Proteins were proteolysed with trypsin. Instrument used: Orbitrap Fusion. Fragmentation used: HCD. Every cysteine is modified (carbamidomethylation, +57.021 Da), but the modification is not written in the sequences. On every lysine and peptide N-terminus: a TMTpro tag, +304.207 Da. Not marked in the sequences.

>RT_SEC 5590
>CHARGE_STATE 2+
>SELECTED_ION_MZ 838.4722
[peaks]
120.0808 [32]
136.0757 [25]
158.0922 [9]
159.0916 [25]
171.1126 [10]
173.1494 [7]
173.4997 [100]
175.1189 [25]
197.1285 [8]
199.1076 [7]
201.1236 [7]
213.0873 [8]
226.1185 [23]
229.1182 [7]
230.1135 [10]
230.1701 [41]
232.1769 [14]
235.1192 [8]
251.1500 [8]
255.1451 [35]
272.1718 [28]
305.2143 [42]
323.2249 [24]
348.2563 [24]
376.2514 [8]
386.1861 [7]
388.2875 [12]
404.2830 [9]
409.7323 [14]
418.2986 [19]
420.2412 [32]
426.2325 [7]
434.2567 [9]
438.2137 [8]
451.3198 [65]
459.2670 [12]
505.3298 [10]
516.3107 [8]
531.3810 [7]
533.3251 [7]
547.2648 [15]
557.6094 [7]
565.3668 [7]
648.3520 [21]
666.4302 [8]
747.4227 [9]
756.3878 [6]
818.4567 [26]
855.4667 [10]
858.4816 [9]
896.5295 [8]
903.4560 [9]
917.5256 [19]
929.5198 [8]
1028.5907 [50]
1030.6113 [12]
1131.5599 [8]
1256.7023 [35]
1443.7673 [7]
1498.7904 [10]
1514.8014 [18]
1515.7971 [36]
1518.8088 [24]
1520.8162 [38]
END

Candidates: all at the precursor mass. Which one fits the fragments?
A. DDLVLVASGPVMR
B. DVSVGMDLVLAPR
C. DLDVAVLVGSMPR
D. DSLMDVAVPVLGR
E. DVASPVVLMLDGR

C. The b and y ions that match come to 8 for A, 4 for B, 14 for C, 3 for D and 3 for E.

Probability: 99%
Assigned peaks: 175.1189 is y1 | 272.1718 is y2 | 547.2648 is y5 | 858.4816 is y8 | 929.5198 is y9 | 1028.5907 is y10 | 1256.7023 is y12 | 420.2412 is b1 | 533.3251 is b2 | 648.3520 is b3 | 747.4227 is b4 | 818.4567 is b5 | 917.5256 is b6 | 1030.6113 is b7 | 158.0922 is y1-NH3 | 255.1451 is y2-NH3 | 386.1861 is y3-NH3 | 505.3298 is a2 | 305.2143 is whole tag